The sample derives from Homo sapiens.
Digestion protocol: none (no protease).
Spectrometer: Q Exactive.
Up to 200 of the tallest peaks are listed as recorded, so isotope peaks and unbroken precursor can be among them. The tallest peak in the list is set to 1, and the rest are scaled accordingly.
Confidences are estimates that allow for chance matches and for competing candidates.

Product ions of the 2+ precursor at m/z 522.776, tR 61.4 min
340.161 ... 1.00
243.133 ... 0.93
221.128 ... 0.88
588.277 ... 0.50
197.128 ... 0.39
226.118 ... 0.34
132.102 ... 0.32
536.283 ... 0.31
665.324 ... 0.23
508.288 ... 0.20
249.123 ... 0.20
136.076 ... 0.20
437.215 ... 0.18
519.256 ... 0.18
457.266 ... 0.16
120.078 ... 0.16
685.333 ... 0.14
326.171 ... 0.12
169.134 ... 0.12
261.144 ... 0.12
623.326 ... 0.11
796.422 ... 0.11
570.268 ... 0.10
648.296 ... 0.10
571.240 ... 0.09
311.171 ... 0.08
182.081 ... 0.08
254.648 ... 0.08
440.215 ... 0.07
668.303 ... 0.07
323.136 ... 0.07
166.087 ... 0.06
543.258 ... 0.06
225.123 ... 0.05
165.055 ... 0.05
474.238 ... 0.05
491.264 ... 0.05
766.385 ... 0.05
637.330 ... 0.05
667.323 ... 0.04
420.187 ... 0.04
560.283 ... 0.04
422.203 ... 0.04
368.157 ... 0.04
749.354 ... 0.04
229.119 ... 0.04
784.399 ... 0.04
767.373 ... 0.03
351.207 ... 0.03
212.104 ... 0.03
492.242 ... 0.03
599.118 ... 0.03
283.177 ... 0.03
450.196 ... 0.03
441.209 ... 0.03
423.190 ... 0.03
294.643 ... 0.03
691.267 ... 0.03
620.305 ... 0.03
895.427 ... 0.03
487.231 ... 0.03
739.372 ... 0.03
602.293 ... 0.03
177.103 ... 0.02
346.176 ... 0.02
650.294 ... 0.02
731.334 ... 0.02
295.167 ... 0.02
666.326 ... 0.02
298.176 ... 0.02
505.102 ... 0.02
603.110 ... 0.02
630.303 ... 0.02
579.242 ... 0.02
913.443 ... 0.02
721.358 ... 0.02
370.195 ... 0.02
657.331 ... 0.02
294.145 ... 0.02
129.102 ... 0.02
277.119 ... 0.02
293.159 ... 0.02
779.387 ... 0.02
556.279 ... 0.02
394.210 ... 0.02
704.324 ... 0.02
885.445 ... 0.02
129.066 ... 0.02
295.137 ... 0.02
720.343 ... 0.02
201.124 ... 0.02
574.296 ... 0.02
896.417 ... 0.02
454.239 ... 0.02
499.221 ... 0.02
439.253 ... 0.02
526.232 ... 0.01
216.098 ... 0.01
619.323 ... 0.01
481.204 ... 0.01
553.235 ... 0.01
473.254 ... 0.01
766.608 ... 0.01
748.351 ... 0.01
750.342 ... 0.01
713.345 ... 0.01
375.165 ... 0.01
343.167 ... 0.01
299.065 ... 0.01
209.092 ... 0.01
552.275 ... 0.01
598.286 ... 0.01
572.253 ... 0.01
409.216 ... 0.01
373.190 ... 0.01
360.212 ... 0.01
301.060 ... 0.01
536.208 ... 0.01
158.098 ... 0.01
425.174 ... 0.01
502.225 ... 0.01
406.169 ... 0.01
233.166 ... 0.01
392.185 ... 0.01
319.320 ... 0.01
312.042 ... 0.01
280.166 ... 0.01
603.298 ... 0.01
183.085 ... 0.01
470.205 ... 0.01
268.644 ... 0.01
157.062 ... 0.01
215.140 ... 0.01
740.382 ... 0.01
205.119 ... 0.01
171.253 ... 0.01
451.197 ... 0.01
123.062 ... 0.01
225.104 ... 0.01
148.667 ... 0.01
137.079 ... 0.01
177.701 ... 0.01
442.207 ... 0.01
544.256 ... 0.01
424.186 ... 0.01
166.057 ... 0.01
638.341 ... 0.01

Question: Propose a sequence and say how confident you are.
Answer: TFPQNPVEL (confidence 0.99)

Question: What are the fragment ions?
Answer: y1 at 132.102; y2 at 261.144; y3 at 360.212; y4 at 457.266; y7 at 796.422; b2 at 249.123; b3 at 346.176; b4 at 474.238; b5 at 588.277; b6 at 685.333; b7 at 784.399; b8 at 913.443; y2-H2O at 243.133; y4-H2O at 439.253; y7-NH3 at 779.387; b5-H2O at 570.268; b6-H2O at 667.323; b6-NH3 at 668.303; b7-H2O at 766.385; b7-NH3 at 767.373; b8-H2O at 895.427; b8-NH3 at 896.417; a2 at 221.128; a5 at 560.283; a6 at 657.331; a8 at 885.445; int PV-CO at 169.134; int PV at 197.128; int VE-CO at 201.124; int NP at 212.104; int PQ at 226.118; int VE at 229.119; int NPV at 311.171; int PVE at 326.171; int PQN at 340.161; int FPQ at 373.190; int PQNP at 437.215; int NPVE at 440.215; int FPQN at 487.231; int PQNPV at 536.283; int PQNPVE at 665.324; int PQNPVE M+1 at 666.326